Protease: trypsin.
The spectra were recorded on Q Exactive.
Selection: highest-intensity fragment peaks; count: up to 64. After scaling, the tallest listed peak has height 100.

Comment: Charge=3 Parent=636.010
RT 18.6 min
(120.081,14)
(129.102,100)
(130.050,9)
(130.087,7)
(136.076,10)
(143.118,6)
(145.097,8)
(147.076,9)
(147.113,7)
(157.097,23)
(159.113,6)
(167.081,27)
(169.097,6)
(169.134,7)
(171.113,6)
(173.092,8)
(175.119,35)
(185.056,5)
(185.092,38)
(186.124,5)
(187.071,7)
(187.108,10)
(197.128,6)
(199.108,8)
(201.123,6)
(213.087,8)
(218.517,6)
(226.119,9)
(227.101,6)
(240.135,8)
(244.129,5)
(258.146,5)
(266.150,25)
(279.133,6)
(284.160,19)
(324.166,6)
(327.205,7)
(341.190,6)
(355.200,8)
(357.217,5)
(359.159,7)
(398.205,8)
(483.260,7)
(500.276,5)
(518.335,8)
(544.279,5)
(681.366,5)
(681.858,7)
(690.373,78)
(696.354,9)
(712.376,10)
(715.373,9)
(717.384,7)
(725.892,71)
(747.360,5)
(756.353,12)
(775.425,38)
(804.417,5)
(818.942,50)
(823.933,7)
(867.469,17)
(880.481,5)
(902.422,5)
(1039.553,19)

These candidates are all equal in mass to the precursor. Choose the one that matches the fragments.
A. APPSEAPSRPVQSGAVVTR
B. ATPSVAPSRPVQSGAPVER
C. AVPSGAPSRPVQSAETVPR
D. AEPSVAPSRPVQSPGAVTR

Candidate B, ATPSVAPSRPVQSGAPVER.

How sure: high, 99%
Labelled peaks: 143.12: int(VA-CO), 145.10: a2, 157.10: int(PS-CO), 159.11: int(SV-CO), 167.08: int(PS-H2O), 169.10: int(AP), 169.13: int(PV-CO), 171.11: int(VA), 173.09: b2, 175.12: y1, 185.09: int(PS), 187.11: int(SV), 197.13: int(PV), 199.11: int(TP), 226.12: int(GAP), 240.14: int(SVA-H2O), 258.15: int(SVA), 266.15: int(PSV-H2O), 284.16: int(PSV), 355.20: int(PSVA), 483.26: y4-NH3, 681.37: y13-H2O++, 681.86: y13-NH3++, 690.37: y13++, 715.37: y7, 717.38: y14-NH3++, 725.89: y14++, 775.43: y15++, 818.94: y16++, 867.47: b9, 1039.55: y10